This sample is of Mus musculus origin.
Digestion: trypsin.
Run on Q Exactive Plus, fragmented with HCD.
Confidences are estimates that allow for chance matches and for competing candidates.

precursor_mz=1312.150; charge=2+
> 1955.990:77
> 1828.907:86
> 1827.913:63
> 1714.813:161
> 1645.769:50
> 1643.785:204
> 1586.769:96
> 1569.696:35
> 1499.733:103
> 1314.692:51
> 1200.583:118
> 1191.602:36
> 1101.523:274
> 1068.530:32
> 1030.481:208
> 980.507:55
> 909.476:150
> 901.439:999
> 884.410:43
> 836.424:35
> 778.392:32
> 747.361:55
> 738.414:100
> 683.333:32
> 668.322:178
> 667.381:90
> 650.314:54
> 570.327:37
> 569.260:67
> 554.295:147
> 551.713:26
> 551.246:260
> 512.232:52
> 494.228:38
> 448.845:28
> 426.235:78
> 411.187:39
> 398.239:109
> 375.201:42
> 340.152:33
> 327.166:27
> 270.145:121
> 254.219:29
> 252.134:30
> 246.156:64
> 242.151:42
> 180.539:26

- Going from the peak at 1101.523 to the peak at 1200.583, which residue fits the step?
  The peaks are 99.060 apart, matching valine (V) with residue mass 99.068.

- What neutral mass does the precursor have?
  Using (m/z − 1.00728) × 2, the mass is 2622.285 Da.

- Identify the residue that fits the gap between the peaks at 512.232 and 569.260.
  With a residue mass of 57.021, glycine (G) matches the gap of 57.028.

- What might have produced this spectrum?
  (+42.01)-AEPATGVQLAGSGELVAEPGPSSTEAR
Est. probability: 0.99

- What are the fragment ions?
  y2 +AR 246.156; y3 +E 375.201; y6 +SST 650.314; y7 +P 747.361; y9 +PG 901.439; y10 +E 1030.481; y11 +A 1101.523; y12 +V 1200.583; y15 +GEL 1499.733; y16 +S 1586.769; y17 +G 1643.785; y18 +A 1714.813; y19 +L 1827.913; y20 +Q 1955.990; b3 +(+42.01)-AEP 340.152; b4 +A 411.187; b5 +T 512.232; b6 +G 569.260; b7 +V 668.322; b9 +QL 909.476; b10 +A 980.507; y9-NH3 884.410; b5-H2O 494.228; b6-H2O 551.246; int(QL) 242.151; int(PGP) 252.134; int(PAT) 270.145; int(PATG) 327.166; int(GVQL) 398.239; int(PATGV) 426.235; int(PATGVQ) 554.295; y19 13C 1828.907

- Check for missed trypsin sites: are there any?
  None.

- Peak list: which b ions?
  b3, b4, b5, b6, b7, b9 and b10.

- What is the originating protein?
  Scm polycomb group protein like 2 (Scml2, B1AVB1), residues 2 to 28.

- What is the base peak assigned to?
  The ion y9 gives the peak at m/z 901.439; it corresponds to the last 9 residues (PGPSSTEAR), charge 1+.